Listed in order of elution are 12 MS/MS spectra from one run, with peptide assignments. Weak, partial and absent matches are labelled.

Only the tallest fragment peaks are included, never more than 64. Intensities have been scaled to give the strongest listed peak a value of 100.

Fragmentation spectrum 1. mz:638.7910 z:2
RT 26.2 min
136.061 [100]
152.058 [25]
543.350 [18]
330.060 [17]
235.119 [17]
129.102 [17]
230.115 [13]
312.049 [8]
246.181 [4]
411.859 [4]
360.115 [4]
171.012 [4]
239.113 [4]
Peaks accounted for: 543.350 = y5+; 235.119 = b2+; 129.102 = y1-H2O+; 246.181 = y2+
Leading candidate: HPGC(cam)TT(ph)PVTVK - 70%; else HPGC(cam)T(ph)TPVTVK - 20%
Localization is not certain.
Neutral mass: 1275.567 Da

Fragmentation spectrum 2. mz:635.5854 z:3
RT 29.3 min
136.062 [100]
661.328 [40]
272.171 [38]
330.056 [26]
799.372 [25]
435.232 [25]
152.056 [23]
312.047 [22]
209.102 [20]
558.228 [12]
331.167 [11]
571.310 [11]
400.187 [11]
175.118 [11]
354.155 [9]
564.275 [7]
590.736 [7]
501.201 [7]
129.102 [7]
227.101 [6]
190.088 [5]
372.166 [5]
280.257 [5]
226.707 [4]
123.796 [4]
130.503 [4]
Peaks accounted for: 661.328 = y5+; 272.171 = y2+; 435.232 = y3+; 209.102 = b2+; 558.228 = b5+; 331.167 = y5++; 175.118 = y1+; 354.155 = b3-H2O+; 564.275 = y4+; 227.101 = int. PE; 372.166 = b3+
Leading candidate: HAYEGSSSGNSS(ph)PEYPR - 55%; else HAYEGSSSGNS(ph)SPEYPR - 20%; else HAYEGSSS(ph)GNSSPEYPR - 5%; else HAYEGSS(ph)SGNSSPEYPR - 5%
Localization is not certain.
Neutral mass: 1903.734 Da

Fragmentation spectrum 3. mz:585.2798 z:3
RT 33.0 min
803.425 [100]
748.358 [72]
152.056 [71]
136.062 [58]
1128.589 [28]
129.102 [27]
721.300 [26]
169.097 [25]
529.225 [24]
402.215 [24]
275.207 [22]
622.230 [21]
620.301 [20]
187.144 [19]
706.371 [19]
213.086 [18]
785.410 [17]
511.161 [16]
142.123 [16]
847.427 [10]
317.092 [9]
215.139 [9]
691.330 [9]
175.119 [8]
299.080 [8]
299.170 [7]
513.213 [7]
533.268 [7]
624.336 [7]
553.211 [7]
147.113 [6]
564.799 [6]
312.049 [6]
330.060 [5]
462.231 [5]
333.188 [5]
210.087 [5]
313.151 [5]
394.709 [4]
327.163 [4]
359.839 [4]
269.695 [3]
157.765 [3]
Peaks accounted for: 748.358 = y8+; 721.300 = b7-H2O+; 622.230 = b6-H2O+; 620.301 = y6+; 847.427 = y9+; 175.119 = y1+; 299.170 = int. AVGA; 533.268 = y5+; 553.211 = b5+; 462.231 = y4+; 333.188 = y3+
Leading candidate: RAS(ph)SASVPAVGASAEGTR - 55%; else RASS(ph)ASVPAVGASAEGTR - 40%; else RASSAS(ph)VPAVGASAEGTR - 5%
Localization is not certain.
Neutral mass: 1752.818 Da

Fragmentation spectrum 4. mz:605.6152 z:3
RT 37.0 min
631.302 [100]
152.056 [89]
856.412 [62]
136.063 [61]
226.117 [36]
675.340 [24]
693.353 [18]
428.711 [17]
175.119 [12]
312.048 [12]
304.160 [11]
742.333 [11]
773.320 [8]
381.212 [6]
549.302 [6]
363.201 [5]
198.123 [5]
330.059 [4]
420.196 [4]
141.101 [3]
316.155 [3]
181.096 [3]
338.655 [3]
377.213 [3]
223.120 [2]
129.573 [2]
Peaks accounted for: 631.302 = y5+; 856.412 = y7+; 226.117 = int. PQ; 693.353 = b7-H3PO4+; 428.711 = y7++; 175.119 = y1+; 304.160 = y2+; 742.333 = y6-NH3+; 773.320 = b7-H2O+; 381.212 = int. PPVS; 549.302 = int. PPVSPA; 198.123 = int. PQ-CO; 420.196 = y7-NH3++; 316.155 = y5++
Leading candidate: TQT(ph)PPVSPAPQPTEER - 40%; else T(ph)QTPPVSPAPQPTEER - 35%; else TQTPPVS(ph)PAPQPTEER - 15%
Localization is not certain.
Neutral mass: 1813.824 Da

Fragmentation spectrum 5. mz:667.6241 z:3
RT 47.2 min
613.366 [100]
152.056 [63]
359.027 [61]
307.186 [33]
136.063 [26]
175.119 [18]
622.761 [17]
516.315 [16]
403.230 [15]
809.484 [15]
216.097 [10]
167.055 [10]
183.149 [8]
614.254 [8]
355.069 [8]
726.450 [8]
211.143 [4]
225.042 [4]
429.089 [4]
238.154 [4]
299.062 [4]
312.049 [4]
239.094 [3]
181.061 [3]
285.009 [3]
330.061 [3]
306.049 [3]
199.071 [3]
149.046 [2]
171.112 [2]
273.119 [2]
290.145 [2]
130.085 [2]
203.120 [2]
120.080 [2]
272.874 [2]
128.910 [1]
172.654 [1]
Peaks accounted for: 613.366 = y5+; 307.186 = y5++; 175.119 = y1+; 516.315 = y4+; 403.230 = y3+; 809.484 = y7-H3PO4+; 216.097 = b2+; 183.149 = int. LP-CO; 614.254 = b6+; 726.450 = y6+; 211.143 = int. LP; 199.071 = b2-NH3+; 273.119 = y2-NH3+; 290.145 = y2+
Leading candidate: SQSSHSYDDST(ph)LPLIDR - 45%; else SQSSHSYDDS(ph)TLPLIDR - 30%; else SQSSHSY(ph)DDSTLPLIDR - 10%
Localization is not certain.
Neutral mass: 1999.850 Da

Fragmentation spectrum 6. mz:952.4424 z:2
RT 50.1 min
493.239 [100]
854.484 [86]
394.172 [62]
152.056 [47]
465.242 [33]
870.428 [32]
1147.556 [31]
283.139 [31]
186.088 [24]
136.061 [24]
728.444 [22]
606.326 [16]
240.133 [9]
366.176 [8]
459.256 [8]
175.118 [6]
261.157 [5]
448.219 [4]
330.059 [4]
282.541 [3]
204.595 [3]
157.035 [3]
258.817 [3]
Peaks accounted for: 493.239 = b5+; 394.172 = b4+; 465.242 = a5+; 870.428 = y9-H3PO4+; 283.139 = int. PGQ; 606.326 = b6+; 366.176 = a4+; 459.256 = y4+; 261.157 = y2+
Leading candidate: (pyro)-QPGQVIGATTPSTGS(ph)PTNK - 60%; else (pyro)-QPGQVIGATTPS(ph)TGSPTNK - 15%; else (pyro)-QPGQVIGATTPST(ph)GSPTNK - 10%
Localization is not certain.
Neutral mass: 1902.870 Da

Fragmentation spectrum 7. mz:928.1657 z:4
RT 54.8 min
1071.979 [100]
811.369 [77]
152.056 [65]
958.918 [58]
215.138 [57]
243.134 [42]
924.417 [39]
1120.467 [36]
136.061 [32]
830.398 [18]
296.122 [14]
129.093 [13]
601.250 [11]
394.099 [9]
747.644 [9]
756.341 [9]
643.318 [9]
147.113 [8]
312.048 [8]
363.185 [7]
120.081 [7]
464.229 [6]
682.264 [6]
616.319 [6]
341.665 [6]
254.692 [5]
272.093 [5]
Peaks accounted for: 1071.979 = y20-H3PO4++; 811.369 = y15++; 215.138 = a2+; 243.134 = b2+; 924.417 = y17++; 601.250 = b5+; 394.099 = int. PES(ph); 747.644 = y20+++; 756.341 = y6+; 147.113 = y1+; 363.185 = y3+
Leading candidate: IEEDNLTYQHLLPES(ph)PEPSASHALSDYETSEK - 90%
Chemical formula: C157H238N39O63P
Theoretical neutral mass: 3708.6356 Da
Precursor mass error: -0.5 ppm
Neutral mass: 3708.634 Da

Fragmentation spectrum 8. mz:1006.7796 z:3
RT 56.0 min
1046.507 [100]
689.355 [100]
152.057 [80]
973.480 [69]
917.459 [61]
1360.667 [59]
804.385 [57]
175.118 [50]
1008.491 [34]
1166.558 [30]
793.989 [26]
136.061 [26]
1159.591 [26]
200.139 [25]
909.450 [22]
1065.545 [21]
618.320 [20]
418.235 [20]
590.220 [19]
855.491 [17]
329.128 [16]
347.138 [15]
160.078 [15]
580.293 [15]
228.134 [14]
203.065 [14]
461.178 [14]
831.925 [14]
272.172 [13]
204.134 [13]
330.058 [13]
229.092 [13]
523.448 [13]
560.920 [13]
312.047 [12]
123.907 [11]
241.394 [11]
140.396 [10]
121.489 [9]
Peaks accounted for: 1046.507 = y9+; 689.355 = y6+; 917.459 = y8+; 1360.667 = y12+; 804.385 = y7+; 175.118 = y1+; 1008.491 = y19-H3PO4++; 1159.591 = y10+; 200.139 = int. NL-CO; 618.320 = y5+; 418.235 = y3+; 590.220 = b5+; 329.128 = b3-H2O+; 347.138 = b3+; 580.293 = y10++; 228.134 = int. NL; 203.065 = int. DS; 461.178 = b4+; 229.092 = int. NN
Leading candidate: MTNNEDSLS(ph)PTSSTLSNLELDAAEKDR - 55%; else MTNNEDSLSPTSS(ph)TLSNLELDAAEKDR - 15%; else MTNNEDSLSPTS(ph)STLSNLELDAAEKDR - 10%; else MTNNEDSLSPT(ph)SSTLSNLELDAAEKDR - 10%
Localization is not certain.
Neutral mass: 3017.317 Da

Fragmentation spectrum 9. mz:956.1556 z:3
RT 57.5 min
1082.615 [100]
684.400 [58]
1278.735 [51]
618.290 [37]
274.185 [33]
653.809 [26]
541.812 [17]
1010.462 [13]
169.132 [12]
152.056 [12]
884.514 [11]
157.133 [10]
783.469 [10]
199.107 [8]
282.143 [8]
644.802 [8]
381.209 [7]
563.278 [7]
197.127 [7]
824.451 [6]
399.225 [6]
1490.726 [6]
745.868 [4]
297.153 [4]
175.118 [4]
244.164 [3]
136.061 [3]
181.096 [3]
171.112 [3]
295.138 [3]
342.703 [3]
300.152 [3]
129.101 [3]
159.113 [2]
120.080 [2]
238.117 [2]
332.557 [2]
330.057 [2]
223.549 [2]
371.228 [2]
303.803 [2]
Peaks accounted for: 1082.615 = y10+; 684.400 = y6+; 1278.735 = y12+; 274.185 = y2+; 541.812 = y10++; 169.132 = int. PV-CO; 884.514 = y8+; 157.133 = a2+; 783.469 = y7+; 199.107 = int. PT; 282.143 = int. PTT-H2O; 197.127 = int. PV; 1490.726 = b15-H3PO4+; 745.868 = b15-H3PO4++; 297.153 = int. PQA; 175.118 = y1+; 181.096 = int. PT-H2O; 171.112 = int. PT-CO; 342.703 = y6++; 300.152 = int. PTT; 120.080 = Imm-F
Leading candidate: AIPTVNHSGTFS(ph)PQAPVPTTVPVVDVR - 80%
Neutral mass: 2865.445 Da

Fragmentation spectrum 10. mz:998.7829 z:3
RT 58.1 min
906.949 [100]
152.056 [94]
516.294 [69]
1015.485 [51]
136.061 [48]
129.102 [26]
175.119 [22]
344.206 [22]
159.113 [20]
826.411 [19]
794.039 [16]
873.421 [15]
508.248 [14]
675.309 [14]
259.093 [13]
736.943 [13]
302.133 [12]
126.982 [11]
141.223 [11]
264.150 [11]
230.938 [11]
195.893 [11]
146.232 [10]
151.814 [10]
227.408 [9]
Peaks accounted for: 516.294 = y4+; 1015.485 = y9+; 175.119 = y1+; 508.248 = y9++
Leading candidate: TLNAEGTDALGPNVDGTSVS(ph)PGDTEPMIR - 40%; else TLNAEGTDALGPNVDGTS(ph)VSPGDTEPMIR - 10%
Localization is not certain.
Neutral mass: 2993.327 Da

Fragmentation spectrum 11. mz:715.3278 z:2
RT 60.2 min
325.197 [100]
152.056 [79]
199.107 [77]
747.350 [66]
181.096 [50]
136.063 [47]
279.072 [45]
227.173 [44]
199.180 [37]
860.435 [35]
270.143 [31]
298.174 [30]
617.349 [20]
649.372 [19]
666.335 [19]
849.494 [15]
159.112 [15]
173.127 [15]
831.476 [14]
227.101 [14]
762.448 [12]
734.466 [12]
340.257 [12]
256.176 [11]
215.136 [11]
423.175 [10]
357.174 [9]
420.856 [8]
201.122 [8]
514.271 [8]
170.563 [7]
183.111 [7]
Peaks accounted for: 325.197 = b3-H3PO4+; 199.107 = y2-H3PO4+; 747.350 = b6+; 279.072 = y2-H2O+; 860.435 = b7+; 298.174 = y3-H3PO4+; 649.372 = b6-H3PO4+; 666.335 = precursor-H3PO4++; 849.494 = b8-H3PO4+; 173.127 = int. LS-CO; 762.448 = b7-H3PO4+; 256.176 = b2+; 423.175 = b3+; 201.122 = int. LS; 183.111 = int. LS-H2O
Leading candidate: RVS(ph)PLNLSSVT(ph)P - 95%
Chemical formula: C55H98N16O24P2
Theoretical neutral mass: 1428.6415 Da
Precursor mass error: -0.3 ppm
Neutral mass: 1428.641 Da

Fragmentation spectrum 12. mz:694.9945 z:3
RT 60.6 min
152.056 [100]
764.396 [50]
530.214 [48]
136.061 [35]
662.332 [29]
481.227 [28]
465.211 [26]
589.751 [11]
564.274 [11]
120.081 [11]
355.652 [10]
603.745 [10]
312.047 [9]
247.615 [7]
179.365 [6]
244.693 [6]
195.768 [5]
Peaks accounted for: 764.396 = y7+; 530.214 = b8++; 662.332 = precursor-H3PO4+++; 481.227 = b8-H3PO4++; 465.211 = y4+; 564.274 = y5+; 120.081 = Imm-F; 355.652 = b5++; 603.745 = b9++; 247.615 = b3++
Leading candidate: RRT(ph)TDFSDFLSIVGC(cam)TK - 40%; else RRTT(ph)DFSDFLSIVGC(cam)TK - 35%; else RRTTDFS(ph)DFLSIVGC(cam)TK - 10%
Localization is not certain.
Neutral mass: 2081.962 Da

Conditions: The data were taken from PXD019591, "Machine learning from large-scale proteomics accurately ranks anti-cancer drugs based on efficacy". The sample is from Homo sapiens. The peptides result from digestion with trypsin. The data come from Q Exactive Plus.